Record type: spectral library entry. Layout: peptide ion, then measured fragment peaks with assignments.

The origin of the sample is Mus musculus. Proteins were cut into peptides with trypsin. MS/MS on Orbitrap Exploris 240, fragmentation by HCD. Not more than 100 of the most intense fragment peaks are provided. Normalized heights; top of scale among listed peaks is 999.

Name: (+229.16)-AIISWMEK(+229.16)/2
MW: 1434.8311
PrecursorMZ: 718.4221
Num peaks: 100
110.0711 267
120.0806 116
132.0805 17
136.0755 153
141.1021 21
142.3045 25
155.1256 17
157.0970 18
157.1327 24
159.0915 182 Imm-W
169.1331 40
173.1493 85
175.1189 48
175.1560 54
186.1528 62
188.1595 48
201.1233 19 internal IS
213.0866 36
214.1184 17
221.1596 17
226.1182 42
229.1662 22
230.1698 999 cleaved tag
248.1803 82
259.1749 22
273.2119 199 a1
274.1187 28 internal SW
301.2069 612 b1
301.2429 18
313.2434 18
315.2584 22
318.7047 32
329.2387 22
330.2704 20
331.2538 18
343.2540 28
354.2234 30
376.2752 454 y1
386.2603 25
386.2958 171 a2
413.2862 20
413.3070 23
414.2908 675 b2
447.3120 27
471.3478 17
473.3280 24
481.2449 19
487.3069 28 y2-H2O
489.3602 25
499.3431 30
499.3799 48 a3
505.3173 226 y2
527.3748 370 b3
536.3046 21
542.3844 20
570.4164 22
586.4105 25 a4
587.3234 22
596.3959 91 b4-H2O
603.4020 30
614.4064 342 b4
631.8381 27
636.3582 292 y3
670.9044 21
701.9462 17
709.4174 32 precursor-H2O²⁺
710.3803 20
715.3772 19
716.3798 36
725.3774 18
743.4484 30
753.3441 21
754.3510 37
754.4792 26
772.4905 79 a5
782.4741 88 b5-H2O
800.4855 146 b5
822.4368 213 y4
867.4345 21
870.6069 19
891.4608 27 y5-H2O
909.4691 517 y5
931.5255 111 b6
933.4944 29
987.5175 33
998.0582 21
1022.5528 310 y6
1032.5775 20 a7
1056.5408 47
1060.5671 120 b7
1074.5513 51
1078.5837 44
1135.6382 161 y7
1206.6737 115
1261.6934 32
1262.7081 46
1277.7073 22
1278.7064 82
1279.7118 347
1280.7196 620
Probability: 99%

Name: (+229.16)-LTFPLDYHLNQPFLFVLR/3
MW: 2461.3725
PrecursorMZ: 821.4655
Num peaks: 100
110.0712 999 Imm-H
111.0683 14
120.0684 11
120.0808 73 Imm-F
136.0757 257 Imm-Y
158.0926 17 y1-NH3
166.0612 25
175.1189 141 y1
183.1490 15
217.1332 22 internal FP-CO
223.1554 47 internal HL-CO
228.1342 11 internal LN
230.1701 105 cleaved tag
243.1086 23 internal NQ
245.1284 38 internal FP
251.1501 43 internal HL
271.1765 28 y2-NH3
273.1344 48 internal YH-CO
284.1031 25
288.2029 15 y2
301.1294 99 internal YH
315.2592 41 a1
326.1711 117 internal PLD
343.2541 106 b1
344.7146 27
347.1830 17
358.2123 60 internal FPL
365.1925 10 internal HLN
376.2752 13
387.2715 25 y3
400.2755 15
414.2137 24 internal YHL
441.2491 11
444.3018 141 b2
469.2433 12
477.2850 16
493.2510 15 internal HLNQ
505.2810 39 internal PFLF
507.2672 11
517.3133 13 y4-NH3
528.2561 14 internal YHLN
534.3403 39 y4
547.3432 17
563.3749 54 a3
573.3594 45 b3-H2O
586.3311 12
591.3702 320 b3
594.8347 29
595.3356 33
604.3495 20 internal PFLFV
608.8317 66 b8²⁺
626.2921 13 internal PLDYH
647.4232 30 y5
665.3746 16 b9²⁺
665.8749 22 b9²⁺ 13C
688.4226 15 b4
692.3976 13 y11²⁺
692.8984 18 y11²⁺ 13C
709.4137 11
717.4330 11 internal PFLFVL
722.3942 34 b10²⁺
722.8969 43 b10²⁺ 13C
730.9086 14
731.4087 16
773.5125 18 a5
786.4244 18 b11²⁺
786.9262 28 b11²⁺ 13C
794.4925 32 y6
801.5070 51 b5
818.5327 14
844.5474 13
874.5197 20 y7-NH3
891.5450 277 y7
916.5340 551 b6
1002.5822 30 y8-NH3
1003.5822 31 y8-NH3 13C
1019.6035 63 y8
1020.6058 68 y8 13C
1051.6021 44 a7
1052.6050 46 a7 13C
1079.5977 253 b7
1095.4746 12
1099.6022 11
1116.6202 48 y9-NH3
1117.6227 50 y9-NH3 13C
1133.6471 222 y9
1144.6157 22
1145.6188 29
1216.6533 11 b8
1217.6583 14 b8 13C
1229.7042 21 y10-NH3
1230.7080 32
1246.7308 158 y10
1247.7340 179 y10 13C
1257.7059 12
1258.7018 21
1383.7892 17 y11
1384.7916 32
1547.8622 13
1873.0117 12
Probability: 85%
Other contenders: (+229.16)-LTFPLDYHLNQPFIFVLR (15%)

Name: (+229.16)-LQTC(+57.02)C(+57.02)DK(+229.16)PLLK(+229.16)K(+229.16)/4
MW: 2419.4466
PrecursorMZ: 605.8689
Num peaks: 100
110.0709 33
133.0427 28 Imm-C(cam)
155.1258 23
157.1327 23
158.1359 41
159.1330 35
173.1493 27
175.1562 23
176.1593 43
186.1526 20
188.1595 38
229.1662 20
230.1695 514 cleaved tag
315.2586 78 a1
343.2531 101 b1
367.2695 21 y2²⁺
376.2750 104 y1
423.8116 23 y3²⁺
471.3122 74 b2
471.6748 37
472.0081 395 y6³⁺
480.3537 25 y4²⁺
528.8800 239 y5²⁺
563.6965 21 y8³⁺
572.3600 39 b3
576.4051 16
583.1161 21
583.3658 36
583.6157 32
592.9269 30
594.8619 28
595.1125 58
601.3653 30 precursor-H2O⁴⁺
601.6138 71 precursor-NH3⁴⁺
601.8645 42 precursor-NH3⁴⁺ 13C
617.0377 31 y9³⁺
617.7034 18
628.4470 86
628.9457 165
650.7188 50 y10³⁺
668.8589 27
682.3975 23 b11³⁺
682.8556 111 b7²⁺
687.4027 16
687.7316 66
693.4056 123 y11³⁺
707.0057 17
707.5092 68 y6²⁺
724.7775 18
730.7668 19
731.1003 143
732.3888 28 b4
733.5317 46 y2
740.4394 22
740.7706 39
745.4370 29
749.1055 67
754.4485 50
754.7801 458
755.1132 999
764.4456 24
773.9274 20
787.9255 18 b9²⁺
788.4271 29 b9²⁺ 13C
844.4694 18 b10²⁺
844.9676 24 b10²⁺ 13C
845.0390 29 y8²⁺
846.6149 35 y3
892.4195 20 b5
897.0103 37
898.6262 35
899.6279 72
902.6337 32
925.5552 17
944.5308 39
952.0309 29
952.5331 38
953.5371 52
959.7013 17 y4
960.5413 18
961.0435 35
975.5797 45 y10²⁺
1007.4468 322 b6
1017.0859 31
1017.5861 44
1019.0892 56
1024.4751 29
1031.5935 16
1039.5992 21 y11²⁺
1044.0898 23
1044.5930 42
1052.6034 158
1053.6013 257
1056.6107 152
1056.7523 103 y5
1068.0999 18
1099.7596 27
1105.7769 15
1207.5780 23
1256.8905 23
Probability: 99%

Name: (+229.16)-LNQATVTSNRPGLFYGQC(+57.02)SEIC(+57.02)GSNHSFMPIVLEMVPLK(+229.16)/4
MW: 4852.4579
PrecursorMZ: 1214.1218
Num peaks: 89
110.0711 272 Imm-H
138.0549 25
183.1488 48 internal PI-CO
211.1437 54 internal PI
224.1142 22
230.1694 126 cleaved tag
310.2120 65 internal PIV
315.2588 26 a1
343.2541 55 b1
376.2755 174 y1
423.2958 27 internal PIVL
457.2979 35 b2
489.3592 37 y2
552.3384 59 internal PIVLE
585.3564 50 b3
585.4081 24
586.4125 999 y3
656.3922 43 b4
657.8696 81 b10²⁺
683.3792 81 internal PIVLEM
685.4805 158 y4
757.4420 34 b5
782.4471 25 b13-H2O²⁺
791.4487 24 b13²⁺
816.5208 115 y5
856.5114 40 b6
864.9835 45 b14²⁺
945.5638 95 y6
947.0154 46
975.0252 22 b16²⁺
1026.4978 66
1031.8330 42
1032.1659 90
1035.4890 22
1039.0532 35 b17²⁺
1039.5554 54 b17²⁺ 13C
1041.1621 46 b26³⁺
1041.4962 135 b26³⁺ 13C
1055.1696 42
1058.5002 41
1058.6475 121 y7
1060.8424 66
1064.1714 71
1064.5039 166
1070.1747 72 b27³⁺
1070.5084 190 b27³⁺ 13C
1098.5229 34
1103.8594 36
1107.5233 22
1109.8617 38
1110.1981 88
1113.1920 43
1113.5282 130
1119.0707 30 b18²⁺
1119.1962 60 b28³⁺
1119.5289 146 b28³⁺ 13C
1148.2065 32
1153.8806 69
1157.5387 53
1157.7144 58 y8
1162.8783 46 b29³⁺
1163.0896 29
1163.2111 191
1195.5627 27
1218.5978 26 b20-NH3²⁺
1224.2632 27
1227.1085 114 b20²⁺
1233.2545 51
1257.2783 32
1266.2771 49
1270.1533 23
1283.6479 64 b21²⁺
1284.1504 123 b21²⁺ 13C
1304.3088 28
1346.9919 37
1350.6606 24
1363.6653 25 b22²⁺
1364.1678 52 b22²⁺ 13C
1367.8535 146 y10
1392.6744 36
1422.1945 24
1436.1967 75
1444.7068 28 y23-NH3²⁺
1479.7146 33
1484.2041 29 b25-NH3²⁺
1492.7144 72 b25²⁺
1493.2146 213 b25²⁺ 13C
1562.2500 26
1744.3029 23
Probability: 99%